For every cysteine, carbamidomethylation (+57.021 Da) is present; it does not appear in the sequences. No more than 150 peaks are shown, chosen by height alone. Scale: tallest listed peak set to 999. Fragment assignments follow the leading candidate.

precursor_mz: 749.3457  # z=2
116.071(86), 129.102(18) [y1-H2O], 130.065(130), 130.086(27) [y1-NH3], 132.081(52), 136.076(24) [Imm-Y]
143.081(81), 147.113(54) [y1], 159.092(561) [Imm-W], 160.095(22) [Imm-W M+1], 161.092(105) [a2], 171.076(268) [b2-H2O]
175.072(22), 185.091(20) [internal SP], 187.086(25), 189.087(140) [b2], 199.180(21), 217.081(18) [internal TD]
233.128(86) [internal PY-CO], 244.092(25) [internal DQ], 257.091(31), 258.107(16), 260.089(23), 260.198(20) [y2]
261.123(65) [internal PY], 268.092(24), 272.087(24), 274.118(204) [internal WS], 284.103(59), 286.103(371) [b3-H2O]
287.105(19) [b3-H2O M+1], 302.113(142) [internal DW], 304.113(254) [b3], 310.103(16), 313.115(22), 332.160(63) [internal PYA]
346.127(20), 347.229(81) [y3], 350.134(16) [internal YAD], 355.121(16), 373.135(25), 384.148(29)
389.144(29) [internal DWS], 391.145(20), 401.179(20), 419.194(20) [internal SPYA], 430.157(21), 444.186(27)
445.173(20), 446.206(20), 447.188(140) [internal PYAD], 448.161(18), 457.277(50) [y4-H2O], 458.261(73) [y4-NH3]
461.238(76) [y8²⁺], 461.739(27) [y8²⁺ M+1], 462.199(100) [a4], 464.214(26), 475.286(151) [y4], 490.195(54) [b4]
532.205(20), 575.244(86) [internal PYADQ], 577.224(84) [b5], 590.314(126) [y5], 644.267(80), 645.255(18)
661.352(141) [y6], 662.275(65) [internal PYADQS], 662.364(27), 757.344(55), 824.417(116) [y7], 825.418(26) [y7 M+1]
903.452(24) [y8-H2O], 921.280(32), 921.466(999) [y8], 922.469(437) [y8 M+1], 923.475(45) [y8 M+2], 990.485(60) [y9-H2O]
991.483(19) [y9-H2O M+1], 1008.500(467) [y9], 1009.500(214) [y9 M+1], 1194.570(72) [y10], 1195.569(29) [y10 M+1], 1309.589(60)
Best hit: STDWSPYADQSIK
Conf.: secure, 99%
Also possible: nothing close
PTMs: none; Molecular formula: C66H96N16O24; Precursor mass error: -1.0 ppm; Share of listed intensity explained: 84%; Cleavages seen: 11 of 12; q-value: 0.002; Protein: Angiotensin-converting enzyme 2 (ACE2, Q9BYF1); Position in protein: 607-619; Protein's organism: Homo sapiens; Cleavage: one end was not made by the enzyme

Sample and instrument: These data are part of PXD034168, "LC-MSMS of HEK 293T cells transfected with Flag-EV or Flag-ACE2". Organism(s): Homo sapiens. Sample conditions: strain: HEK293T; material: cell lysate; genotype: Flag-ACE2 overexpression; treatment: bait: Flag-ACE2; extract: anti-FLAG M2 immunoprecipitation, whole gel lane. Digestion was done with trypsin. Instrument: Q Exactive HF (fragmentation by HCD).